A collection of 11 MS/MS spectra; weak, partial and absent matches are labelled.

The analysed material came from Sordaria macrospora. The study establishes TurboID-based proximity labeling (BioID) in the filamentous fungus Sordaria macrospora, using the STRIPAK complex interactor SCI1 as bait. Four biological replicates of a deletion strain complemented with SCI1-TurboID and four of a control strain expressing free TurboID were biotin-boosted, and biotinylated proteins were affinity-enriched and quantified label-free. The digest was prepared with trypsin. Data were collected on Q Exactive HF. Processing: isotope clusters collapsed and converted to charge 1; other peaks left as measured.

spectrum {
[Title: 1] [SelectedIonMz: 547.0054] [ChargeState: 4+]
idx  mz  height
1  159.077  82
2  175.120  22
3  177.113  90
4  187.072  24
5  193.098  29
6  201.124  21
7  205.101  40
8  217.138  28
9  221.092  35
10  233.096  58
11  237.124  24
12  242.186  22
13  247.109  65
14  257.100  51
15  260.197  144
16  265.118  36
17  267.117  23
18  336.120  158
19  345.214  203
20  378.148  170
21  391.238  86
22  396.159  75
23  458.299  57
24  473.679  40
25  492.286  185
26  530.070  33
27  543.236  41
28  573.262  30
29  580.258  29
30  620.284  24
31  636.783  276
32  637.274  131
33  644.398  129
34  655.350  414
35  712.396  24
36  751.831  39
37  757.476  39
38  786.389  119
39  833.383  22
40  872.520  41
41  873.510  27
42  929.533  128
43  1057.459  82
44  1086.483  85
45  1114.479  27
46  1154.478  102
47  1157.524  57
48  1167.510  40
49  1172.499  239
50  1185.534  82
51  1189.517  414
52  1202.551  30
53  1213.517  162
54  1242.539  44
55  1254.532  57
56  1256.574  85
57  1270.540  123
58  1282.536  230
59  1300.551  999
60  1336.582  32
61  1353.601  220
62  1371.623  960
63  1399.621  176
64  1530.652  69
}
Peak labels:
  260.197 y_2+
  391.238 y_3+
  492.286 y_4+
  655.350 y_5+
  786.389 y_6+
  1172.499 b_11+
  1300.551 b_12+
  1399.621 b_13+
  1530.652 b_14+
  242.186 y_2-H2O+
  1154.478 b_11-H2O+
  1282.536 b_12-H2O+
  1371.623 a_13+
  378.148 internal MYT-H2O
  396.159 internal MYT
Matches:
1. DANAALLSQYSQVMYTMLK and a calcium ion in place of two protons (+37.947 Da), position not fixed by the fragments (confidence 0.40)
2. anything else (confidence 0.60)

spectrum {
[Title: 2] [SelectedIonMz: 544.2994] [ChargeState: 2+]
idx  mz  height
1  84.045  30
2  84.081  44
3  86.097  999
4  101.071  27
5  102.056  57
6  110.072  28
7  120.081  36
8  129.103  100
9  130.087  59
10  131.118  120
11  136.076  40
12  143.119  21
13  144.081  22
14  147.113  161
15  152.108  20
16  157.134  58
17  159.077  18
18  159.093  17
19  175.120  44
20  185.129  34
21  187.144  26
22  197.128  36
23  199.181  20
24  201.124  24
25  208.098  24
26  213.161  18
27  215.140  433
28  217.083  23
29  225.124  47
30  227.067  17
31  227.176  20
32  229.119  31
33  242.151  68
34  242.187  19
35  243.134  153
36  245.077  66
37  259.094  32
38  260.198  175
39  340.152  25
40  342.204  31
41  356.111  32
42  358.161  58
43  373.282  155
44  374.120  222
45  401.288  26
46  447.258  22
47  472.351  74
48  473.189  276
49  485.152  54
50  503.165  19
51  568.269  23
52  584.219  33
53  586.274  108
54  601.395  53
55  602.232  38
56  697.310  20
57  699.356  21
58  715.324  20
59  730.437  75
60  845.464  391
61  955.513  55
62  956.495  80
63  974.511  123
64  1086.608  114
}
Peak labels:
  147.113 y_1+
  260.198 y_2+
  373.282 y_3+
  472.351 y_4+
  601.395 y_5+
  730.437 y_6+
  845.464 y_7+
  974.511 y_8+
  243.134 b_2+
  358.161 b_3+
  715.324 b_6+
  129.103 y_1-H2O+
  130.087 y_1-NH3+
  242.187 y_2-H2O+
  956.495 y_8-H2O+
  225.124 b_2-H2O+
  340.152 b_3-H2O+
  697.310 b_6-H2O+
  215.140 a_2+
  199.181 internal IL-CO
  201.124 internal EV-CO
  213.161 internal VI
  217.083 internal Q[Deamidated]D-CO
  227.176 internal IL
  229.119 internal EV
  245.077 internal Q[Deamidated]D
  259.094 internal EE
  342.204 internal EVI
  356.111 internal Q[Deamidated]DE-H2O
  374.120 internal Q[Deamidated]DE
  473.189 internal DEEV
  503.165 internal Q[Deamidated]DEE
  84.045 imm E-H2O
  84.081 imm K-NH3
  86.097 imm L/I
  102.056 imm E
Matches:
1. LQ[Deamidated]DEEVILK (confidence 0.99)
Calculated monoisotopic mass: 1086.5809 Da | Precursor mass error: +3.1 ppm | Taxon: Sordaria macrospora

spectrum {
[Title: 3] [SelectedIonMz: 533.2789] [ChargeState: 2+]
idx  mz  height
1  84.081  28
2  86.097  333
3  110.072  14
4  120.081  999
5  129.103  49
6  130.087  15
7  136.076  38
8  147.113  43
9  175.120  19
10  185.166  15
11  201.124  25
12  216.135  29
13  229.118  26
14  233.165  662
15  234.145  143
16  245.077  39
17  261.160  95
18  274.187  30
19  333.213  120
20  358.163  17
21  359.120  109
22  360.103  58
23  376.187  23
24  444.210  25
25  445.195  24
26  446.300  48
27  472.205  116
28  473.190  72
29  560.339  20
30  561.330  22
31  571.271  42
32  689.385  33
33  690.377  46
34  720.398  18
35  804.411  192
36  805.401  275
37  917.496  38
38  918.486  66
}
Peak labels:
  147.113 y_1+
  234.145 y_2+
  333.213 y_3+
  446.300 y_4+
  561.330 y_5+
  690.377 y_6+
  805.401 y_7+
  918.486 y_8+
  261.160 b_2+
  376.187 b_3+
  129.103 y_1-H2O+
  130.087 y_1-NH3+
  216.135 y_2-H2O+
  233.165 a_2+
  201.124 internal LD-CO
  229.118 internal LD
  245.077 internal DE
  358.163 internal LDE
  360.103 internal DEN[Deamidated]
  473.190 internal LDEN[Deamidated]
  84.081 imm K-NH3
  86.097 imm L/I
  120.081 imm F
Matches:
1. FLDEN[Deamidated]LVSK (confidence 0.95)
Calculated monoisotopic mass: 1064.5390 Da | Precursor mass error: +4.0 ppm | Taxon: Sordaria macrospora

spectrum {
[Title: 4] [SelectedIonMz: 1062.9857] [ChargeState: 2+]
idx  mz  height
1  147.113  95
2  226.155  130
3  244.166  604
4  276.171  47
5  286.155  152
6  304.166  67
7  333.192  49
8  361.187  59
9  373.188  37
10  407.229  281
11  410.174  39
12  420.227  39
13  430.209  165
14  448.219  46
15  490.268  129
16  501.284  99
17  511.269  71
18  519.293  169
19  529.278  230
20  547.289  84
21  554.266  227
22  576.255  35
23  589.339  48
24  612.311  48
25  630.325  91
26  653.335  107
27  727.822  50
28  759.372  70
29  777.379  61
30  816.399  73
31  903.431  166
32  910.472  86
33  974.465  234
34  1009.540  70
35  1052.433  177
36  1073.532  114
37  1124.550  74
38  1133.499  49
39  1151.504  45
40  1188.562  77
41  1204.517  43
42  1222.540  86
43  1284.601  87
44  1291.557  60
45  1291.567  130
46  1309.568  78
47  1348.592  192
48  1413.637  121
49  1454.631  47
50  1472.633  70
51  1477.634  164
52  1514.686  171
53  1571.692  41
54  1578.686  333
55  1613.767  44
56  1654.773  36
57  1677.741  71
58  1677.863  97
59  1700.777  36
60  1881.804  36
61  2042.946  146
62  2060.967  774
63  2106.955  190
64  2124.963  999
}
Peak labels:
  147.113 y_1+
  244.166 y_2+
  407.229 y_3+
  554.266 y_4+
  653.335 y_5+
  816.399 y_6+
  903.431 y_7+
  974.465 y_8+
  1073.532 y_9+
  1188.562 y_10+
  1348.592 y_11+
  1477.634 y_12+
  1578.686 y_13+
  1677.741 y_14+
  304.166 b_2+
  361.187 b_3+
  448.219 b_4+
  547.289 b_5+
  777.379 b_7+
  1052.433 b_9+
  1151.504 b_10+
  576.255 b_10++
  1222.540 b_11+
  1309.568 b_12+
  1472.633 b_13+
  1571.692 b_14+
  1881.804 b_16+
  226.155 y_2-H2O+
  490.268 y_4-CH4SO+
  910.472 y_8-CH4SO+
  1009.540 y_9-CH4SO+
  1284.601 y_11-CH4SO+
  1413.637 y_12-CH4SO+
  1514.686 y_13-CH4SO+
  1700.777 y_15-CH4SO+
  286.155 b_2-H2O+
  430.209 b_4-H2O+
  529.278 b_5-H2O+
  630.325 b_6-H2O+
  759.372 b_7-H2O+
  1133.499 b_10-H2O+
  1291.567 b_12-H2O+
  1454.631 b_13-H2O+
  727.822 b_13-H2O++
  276.171 a_2+
  333.192 a_3+
  420.227 a_4+
  519.293 a_5+
  2124.963 p+
  410.174 internal YVM[Oxidation]
Matches:
1. [Formyl]-KFGSVTEC[Carbamidomethyl]DVASYVM[Oxidation]YPK (confidence 0.75)
2. KFGS[Formyl]VTEC[Carbamidomethyl]DVASYVM[Oxidation]YPK (confidence 0.10)
3. anything else (confidence 0.15)
Localization is not certain.
Taxon: Sordaria macrospora

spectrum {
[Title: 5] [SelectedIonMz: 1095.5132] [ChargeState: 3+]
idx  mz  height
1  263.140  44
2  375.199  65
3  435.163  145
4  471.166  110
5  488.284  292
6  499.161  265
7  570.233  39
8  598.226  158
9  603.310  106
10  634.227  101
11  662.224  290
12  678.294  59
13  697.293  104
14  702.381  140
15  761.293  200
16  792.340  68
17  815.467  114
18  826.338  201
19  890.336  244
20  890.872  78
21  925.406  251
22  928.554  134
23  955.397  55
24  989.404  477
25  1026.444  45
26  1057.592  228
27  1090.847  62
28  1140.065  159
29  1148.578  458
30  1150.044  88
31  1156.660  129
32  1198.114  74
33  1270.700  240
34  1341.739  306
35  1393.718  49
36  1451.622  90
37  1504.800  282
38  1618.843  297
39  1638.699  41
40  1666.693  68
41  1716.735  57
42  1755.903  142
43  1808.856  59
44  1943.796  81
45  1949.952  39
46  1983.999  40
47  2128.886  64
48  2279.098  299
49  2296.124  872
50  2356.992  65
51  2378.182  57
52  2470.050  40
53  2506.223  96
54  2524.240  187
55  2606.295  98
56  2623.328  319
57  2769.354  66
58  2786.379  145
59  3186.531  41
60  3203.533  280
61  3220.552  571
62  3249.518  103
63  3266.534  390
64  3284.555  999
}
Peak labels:
  375.199 y_3+
  488.284 y_4+
  603.310 y_5+
  702.381 y_6+
  815.467 y_7+
  928.554 y_8+
  1057.592 y_9+
  1156.660 y_10+
  1270.700 y_11+
  1341.739 y_12+
  1504.800 y_13+
  1618.843 y_14+
  1755.903 y_15+
  1983.999 y_17+
  2296.124 y_21+
  1148.578 y_21++
  1198.114 y_22++
  2524.240 y_23+
  2623.328 y_24+
  2786.379 y_25+
  499.161 b_4+
  662.224 b_5+
  761.293 b_6+
  890.336 b_7+
  989.404 b_8+
  1666.693 b_15+
  890.872 b_16++
  1943.796 b_17+
  2128.886 b_19+
  2356.992 b_21+
  2279.098 y_21-NH3+
  1140.065 y_21-NH3++
  2378.182 y_22-NH3+
  2506.223 y_23-H2O+
  2606.295 y_24-NH3+
  2769.354 y_25-NH3+
  435.163 b_4-CH4SO+
  598.226 b_5-CH4SO+
  697.293 b_6-CH4SO+
  826.338 b_7-CH4SO+
  925.406 b_8-CH4SO+
  1716.735 b_16-CH4SO+
  471.166 a_4+
  634.227 a_5+
  1638.699 a_15+
  263.140 internal YV
Matches:
1. [Formyl]-M[Oxidation]ADHYVEVPGGTNNHNYANVELIVDIAER (confidence 0.85)
2. anything else (confidence 0.15)
Calculated monoisotopic mass: 3283.5204 Da | Precursor mass error: -0.8 ppm | Taxon: Sordaria macrospora

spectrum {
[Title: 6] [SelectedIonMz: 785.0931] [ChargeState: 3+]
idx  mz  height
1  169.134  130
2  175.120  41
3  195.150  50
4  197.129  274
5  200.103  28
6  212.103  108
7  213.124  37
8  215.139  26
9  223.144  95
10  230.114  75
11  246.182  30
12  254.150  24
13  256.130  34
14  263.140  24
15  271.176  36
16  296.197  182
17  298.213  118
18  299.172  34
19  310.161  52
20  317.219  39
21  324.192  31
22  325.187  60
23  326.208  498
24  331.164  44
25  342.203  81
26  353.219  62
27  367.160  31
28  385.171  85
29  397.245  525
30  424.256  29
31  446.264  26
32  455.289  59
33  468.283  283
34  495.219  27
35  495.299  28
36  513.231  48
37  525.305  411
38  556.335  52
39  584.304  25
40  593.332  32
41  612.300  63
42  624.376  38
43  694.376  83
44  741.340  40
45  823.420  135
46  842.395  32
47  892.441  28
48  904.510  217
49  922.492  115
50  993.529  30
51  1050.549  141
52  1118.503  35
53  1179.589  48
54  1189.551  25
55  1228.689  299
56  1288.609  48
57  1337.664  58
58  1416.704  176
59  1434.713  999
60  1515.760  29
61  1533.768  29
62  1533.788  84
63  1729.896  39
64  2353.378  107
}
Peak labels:
  246.182 y_2+
  317.219 y_3+
  446.264 y_4+
  593.332 y_5+
  694.376 y_6+
  823.420 y_7+
  922.492 y_8+
  993.529 y_9+
  1050.549 y_10+
  1179.589 y_11+
  1337.664 y_13+
  1434.713 y_14+
  1533.788 y_15+
  1729.896 y_17+
  213.124 b_2+
  326.208 b_3+
  397.245 b_4+
  468.283 b_5+
  525.305 b_6+
  624.376 b_7+
  1416.704 y_14-H2O+
  1515.760 y_15-H2O+
  298.213 a_3+
  169.134 internal VP-CO
  197.129 internal VP
  200.103 internal AAG
  254.150 internal GVP
  256.130 internal PGT
  296.197 internal VPV
  299.172 internal AAGV
  325.187 internal AGVP
  353.219 internal GVPV
  385.171 internal PGTE
  513.231 internal PGTEGA
Matches:
1. [Formyl]-LAIAAGVPVVPGTEGAVETFEAVK (confidence 0.90)
Calculated monoisotopic mass: 2352.2577 Da | Precursor mass error: -0.1 ppm | Taxon: Sordaria macrospora

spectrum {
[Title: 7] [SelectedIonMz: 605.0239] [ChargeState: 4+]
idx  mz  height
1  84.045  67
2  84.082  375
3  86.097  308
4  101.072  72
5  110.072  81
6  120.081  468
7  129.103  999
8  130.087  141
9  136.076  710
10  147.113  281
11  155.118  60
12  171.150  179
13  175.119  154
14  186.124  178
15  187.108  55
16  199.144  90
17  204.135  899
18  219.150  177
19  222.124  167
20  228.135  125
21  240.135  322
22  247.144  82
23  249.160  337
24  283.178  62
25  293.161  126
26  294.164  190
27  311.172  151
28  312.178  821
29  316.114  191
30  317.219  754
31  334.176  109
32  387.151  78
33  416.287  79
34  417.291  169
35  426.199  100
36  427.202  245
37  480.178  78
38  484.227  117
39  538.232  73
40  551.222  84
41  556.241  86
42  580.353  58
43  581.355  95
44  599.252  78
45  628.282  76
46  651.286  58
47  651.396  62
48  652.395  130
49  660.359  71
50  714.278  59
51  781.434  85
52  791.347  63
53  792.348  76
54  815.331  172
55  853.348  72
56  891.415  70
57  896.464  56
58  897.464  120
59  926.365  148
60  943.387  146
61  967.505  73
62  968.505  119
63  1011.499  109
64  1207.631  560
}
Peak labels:
  175.119 y_1+
  312.178 y_2+
  427.202 y_3+
  484.227 y_4+
  599.252 y_5+
  714.278 y_6+
  815.331 y_7+
  943.387 y_8+
  926.365 y_8-NH3+
  556.241 b_11-H2O++
  249.160 a_2+
  316.114 internal DAE
  84.045 imm E-H2O
  86.097 imm L/I
  101.072 imm Q
  110.072 imm H
  120.081 imm F
  136.076 imm Y
Matches:
1. YITGHDAEGNAVFVQTDN[Deamidated]GDHR (confidence 0.90)
Calculated monoisotopic mass: 2416.0680 Da | Precursor mass error: -0.6 ppm

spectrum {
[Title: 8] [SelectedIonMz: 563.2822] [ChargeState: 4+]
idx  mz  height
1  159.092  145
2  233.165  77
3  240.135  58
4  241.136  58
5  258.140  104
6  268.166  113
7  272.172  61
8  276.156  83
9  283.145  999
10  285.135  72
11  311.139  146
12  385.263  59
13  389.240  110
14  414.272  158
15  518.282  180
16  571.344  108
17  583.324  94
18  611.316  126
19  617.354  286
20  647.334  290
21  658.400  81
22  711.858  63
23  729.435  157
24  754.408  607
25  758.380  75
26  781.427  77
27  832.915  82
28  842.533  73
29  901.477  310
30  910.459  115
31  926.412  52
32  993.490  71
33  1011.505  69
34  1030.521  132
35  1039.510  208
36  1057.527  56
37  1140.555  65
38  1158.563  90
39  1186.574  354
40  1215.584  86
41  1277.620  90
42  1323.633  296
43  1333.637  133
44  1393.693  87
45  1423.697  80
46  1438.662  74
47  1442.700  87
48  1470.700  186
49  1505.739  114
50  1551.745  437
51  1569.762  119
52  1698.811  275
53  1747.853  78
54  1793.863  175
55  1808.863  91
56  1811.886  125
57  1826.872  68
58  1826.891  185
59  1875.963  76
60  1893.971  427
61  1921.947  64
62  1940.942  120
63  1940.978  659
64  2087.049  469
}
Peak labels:
  276.156 y_2+
  389.240 y_3+
  518.282 y_4+
  617.354 y_5+
  754.408 y_6+
  901.477 y_7+
  1030.521 y_8+
  1826.891 y_15+
  647.334 y_16+++
  2087.049 y_17+
  311.139 b_2+
  1808.863 y_15-H2O+
  1921.947 y_16-H2O+
  283.145 a_2+
Matches:
1. YFLS[Formyl]RPEIGEEFHVELEK (confidence 0.75)
2. anything else (confidence 0.25)

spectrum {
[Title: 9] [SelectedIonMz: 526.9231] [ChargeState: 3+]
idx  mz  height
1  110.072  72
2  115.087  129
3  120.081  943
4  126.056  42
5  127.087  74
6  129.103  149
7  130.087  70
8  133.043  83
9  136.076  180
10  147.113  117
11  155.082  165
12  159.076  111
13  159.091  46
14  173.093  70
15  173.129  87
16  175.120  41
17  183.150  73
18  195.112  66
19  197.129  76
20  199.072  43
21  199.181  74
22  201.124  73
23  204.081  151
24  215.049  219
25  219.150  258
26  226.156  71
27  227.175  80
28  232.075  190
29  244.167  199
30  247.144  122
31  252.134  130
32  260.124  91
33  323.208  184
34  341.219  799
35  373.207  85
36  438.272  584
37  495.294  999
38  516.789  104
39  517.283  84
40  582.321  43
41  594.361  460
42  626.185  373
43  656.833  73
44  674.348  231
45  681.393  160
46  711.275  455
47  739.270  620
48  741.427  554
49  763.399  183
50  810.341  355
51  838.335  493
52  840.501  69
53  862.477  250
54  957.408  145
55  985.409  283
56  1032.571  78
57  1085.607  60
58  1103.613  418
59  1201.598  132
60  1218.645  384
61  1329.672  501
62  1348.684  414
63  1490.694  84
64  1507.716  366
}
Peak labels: none made
Matches: unassigned

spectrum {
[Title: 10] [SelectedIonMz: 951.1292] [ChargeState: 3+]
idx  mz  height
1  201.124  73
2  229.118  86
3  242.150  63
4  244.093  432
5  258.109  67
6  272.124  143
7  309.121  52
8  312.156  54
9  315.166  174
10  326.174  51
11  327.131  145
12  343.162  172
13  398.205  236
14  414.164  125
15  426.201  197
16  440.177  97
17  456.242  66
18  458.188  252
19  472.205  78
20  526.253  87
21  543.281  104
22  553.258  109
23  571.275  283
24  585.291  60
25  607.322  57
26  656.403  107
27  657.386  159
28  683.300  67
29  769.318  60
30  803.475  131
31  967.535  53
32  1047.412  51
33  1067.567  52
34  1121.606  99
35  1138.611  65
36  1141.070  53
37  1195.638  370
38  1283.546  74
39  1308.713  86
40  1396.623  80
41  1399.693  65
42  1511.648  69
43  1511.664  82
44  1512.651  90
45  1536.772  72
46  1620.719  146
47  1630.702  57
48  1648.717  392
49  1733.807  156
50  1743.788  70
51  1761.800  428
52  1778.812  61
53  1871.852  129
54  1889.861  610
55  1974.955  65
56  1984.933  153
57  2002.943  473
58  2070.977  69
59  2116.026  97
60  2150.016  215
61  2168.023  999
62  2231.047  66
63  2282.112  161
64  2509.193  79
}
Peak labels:
  1121.606 y_9+
  1399.693 y_11+
  1536.772 y_12+
  2070.977 y_17+
  2168.023 y_18+
  1141.070 y_19++
  2509.193 y_21+
  244.093 b_3+
  343.162 b_4+
  458.188 b_5+
  571.275 b_6+
  967.535 y_8-NH3+
  2150.016 y_18-H2O+
  440.177 b_5-H2O+
  553.258 b_6-H2O+
  315.166 a_4+
  543.281 a_6+
  272.124 internal GVD
  414.164 internal PSND
Matches:
1. DAGVDIIPSNDFAHYDHVLDHIQLF (confidence 0.90)
Calculated monoisotopic mass: 2850.3613 Da | Precursor mass error: +1.6 ppm | Taxon: Sordaria macrospora | Specificity: one end was not made by the enzyme

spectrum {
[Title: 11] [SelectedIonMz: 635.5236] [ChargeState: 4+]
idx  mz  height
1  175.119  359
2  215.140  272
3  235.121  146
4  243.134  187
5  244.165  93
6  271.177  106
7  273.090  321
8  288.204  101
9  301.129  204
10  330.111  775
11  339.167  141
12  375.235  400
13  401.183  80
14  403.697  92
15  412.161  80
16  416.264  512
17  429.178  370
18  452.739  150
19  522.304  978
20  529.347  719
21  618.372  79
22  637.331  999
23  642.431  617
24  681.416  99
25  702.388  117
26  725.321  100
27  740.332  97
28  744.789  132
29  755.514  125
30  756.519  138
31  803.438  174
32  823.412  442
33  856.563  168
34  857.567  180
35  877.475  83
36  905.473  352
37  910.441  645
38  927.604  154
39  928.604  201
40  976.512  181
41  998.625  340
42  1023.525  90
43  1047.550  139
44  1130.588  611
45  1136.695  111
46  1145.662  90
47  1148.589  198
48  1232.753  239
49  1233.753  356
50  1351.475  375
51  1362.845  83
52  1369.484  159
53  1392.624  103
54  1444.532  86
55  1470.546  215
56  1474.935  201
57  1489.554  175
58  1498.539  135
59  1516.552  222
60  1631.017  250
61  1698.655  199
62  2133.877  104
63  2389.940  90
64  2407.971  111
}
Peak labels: none made
Matches: unknown